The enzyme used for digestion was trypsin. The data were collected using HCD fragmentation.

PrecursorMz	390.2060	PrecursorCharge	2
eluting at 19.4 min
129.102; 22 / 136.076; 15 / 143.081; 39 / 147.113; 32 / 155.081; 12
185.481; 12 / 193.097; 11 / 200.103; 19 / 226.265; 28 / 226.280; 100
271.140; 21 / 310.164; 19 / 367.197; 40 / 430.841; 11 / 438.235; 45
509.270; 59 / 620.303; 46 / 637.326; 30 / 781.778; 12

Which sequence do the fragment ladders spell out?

Precursor at m/z 390.2060 and 2+, hence neutral mass 778.397 Da.

y series | from C-terminus | start H2O + H+ (19.018):
y1 147.113: +128.095 = K
y3 367.197: +220.084 = perhaps G + Y (order unknown)
y4 438.235: +71.038 = A
y5 509.270: +71.035 = A
y6 637.326: +128.056 = Q
From the final y ion to the whole peptide (MH+): 142.08 = a gap consistent with A + A

The b ions, taken from the N-terminus, build up from a proton (1.007):
b2 143.081: +142.074 = a gap consistent with A + A
b3 271.140: +128.059 = Q

Sequence with mass gaps: (142.074 Da)QAA(220.084 Da)K.

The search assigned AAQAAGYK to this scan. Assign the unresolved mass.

142.074: AA, 142.074 by calculation
220.084: GY, 220.085 by calculation
Total: 778.397 Da calculated, 778.397 Da from the precursor.

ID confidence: 0.99
Fragment assignments:
y(5): 509.270
y(6)-NH3: 620.303
y(4): 438.235
y(3): 367.197
b(2): 143.081
y(1): 147.113
y(6): 637.326
y(1)-H2O: 129.102
b(3): 271.140
int(AQ): 200.103
immonium Y: 136.076